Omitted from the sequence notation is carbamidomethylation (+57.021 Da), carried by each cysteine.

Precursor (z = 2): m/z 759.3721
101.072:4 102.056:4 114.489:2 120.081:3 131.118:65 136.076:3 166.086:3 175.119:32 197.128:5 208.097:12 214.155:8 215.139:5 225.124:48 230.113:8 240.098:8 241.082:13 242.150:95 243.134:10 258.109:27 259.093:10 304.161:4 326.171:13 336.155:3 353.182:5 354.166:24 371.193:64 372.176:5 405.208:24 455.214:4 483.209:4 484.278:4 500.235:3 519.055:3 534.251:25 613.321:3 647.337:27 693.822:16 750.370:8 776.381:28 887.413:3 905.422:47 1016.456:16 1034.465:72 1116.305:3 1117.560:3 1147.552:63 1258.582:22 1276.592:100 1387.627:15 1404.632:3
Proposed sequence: IQELEEELETER
Confidence: confident, 99%
Alternative assignments: none found
Mods: none; Theoretical neutral mass: 1516.7257 Da; Mass error: +2.6 ppm; Share of listed intensity explained: 87%; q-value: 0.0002; Neutral mass: 1516.730 Da
Peaks accounted for: imm. Q (101.072), imm. E (102.056), y1 (175.119), a2 (214.155), internal EL-CO (215.139), b2-NH3 (225.124), internal QE-CO (230.113), internal QE-H2O (240.098), internal EE-H2O (241.082), b2 (242.150), internal EL (243.134), internal QE (258.109), internal EE (259.093), y2 (304.161), b3-H2O (353.182), b3-NH3 (354.166), b3 (371.193), internal ELE (372.176), y3 (405.208), b4 (484.278), internal QELE (500.235), y4 (534.251), b5 (613.321), y5 (647.337), y11-H2O++ (693.822), p-H2O++ (750.370), y6 (776.381), y7-H2O (887.413), y7 (905.422), y8-H2O (1016.456), y8 (1034.465), y9 (1147.552), y10-H2O (1258.582), y10 (1276.592), y11-NH3 (1387.627)

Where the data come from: The analysed material came from Macrostomum lignano. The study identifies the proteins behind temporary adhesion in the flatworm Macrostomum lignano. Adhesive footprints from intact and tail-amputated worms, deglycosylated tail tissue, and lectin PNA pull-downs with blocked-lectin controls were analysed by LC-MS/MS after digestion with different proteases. Experimental condition: strain: DV1; material: tail tissue; extract: deglycosylated. Proteins were proteolysed with trypsin. Mass spectrometer Q Exactive, fragmentation HCD.